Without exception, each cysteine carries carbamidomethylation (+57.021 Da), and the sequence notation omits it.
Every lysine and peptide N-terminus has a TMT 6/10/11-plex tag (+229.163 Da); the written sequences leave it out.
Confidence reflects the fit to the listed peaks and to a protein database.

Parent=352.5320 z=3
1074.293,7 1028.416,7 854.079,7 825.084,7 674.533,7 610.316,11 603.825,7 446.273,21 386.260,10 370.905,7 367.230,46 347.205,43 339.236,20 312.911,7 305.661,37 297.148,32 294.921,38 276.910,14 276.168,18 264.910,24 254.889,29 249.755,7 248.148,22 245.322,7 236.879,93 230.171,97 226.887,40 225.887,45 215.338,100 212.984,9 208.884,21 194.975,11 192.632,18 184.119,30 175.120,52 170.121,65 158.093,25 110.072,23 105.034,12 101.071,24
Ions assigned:
175.120 → y1 +R
276.168 → y2 +T
347.205 → y3 +A
446.273 → y4 +V
367.230 → b1 +H
184.119 → b1^2
248.148 → b2^2 +Q
610.316 → b3 +D
305.661 → b3^2
158.093 → y1-17
297.148 → b3-17^2
339.236 → a1
101.071 → imm. Q
110.072 → imm. H
230.171 → tag ion
Proposed peptide: HQDVATR 99%
Modified residues: only the fixed ones; Theoretical neutral mass: 1054.5722 Da; Intensity explained: 46%; Source protein: Protein pelota homolog (PELO, Q9BRX2); Protein positions: 320-326; Species: Homo sapiens; Measured neutral mass: 1054.574 Da; Order not fixed by the main ion series: none

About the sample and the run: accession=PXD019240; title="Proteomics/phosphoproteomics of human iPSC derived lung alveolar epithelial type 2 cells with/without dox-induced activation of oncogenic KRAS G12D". The sample comes from Homo sapiens. Sample conditions: strain: iPSC line with NKX2-1 GFP and SFTPC tdTomato reporters; material: iPSC-derived alveolar epithelial type 2 cells; genotype: doxycycline-inducible KRAS G12D in AAVS1; extract: whole proteome; tmt mix: doxycycline vs vehicle. Peptides were produced with trypsin as the protease. Source instrument: Q Exactive HF-X. Fragment peaks have been charge-reduced to 1+ wherever their charge could be determined.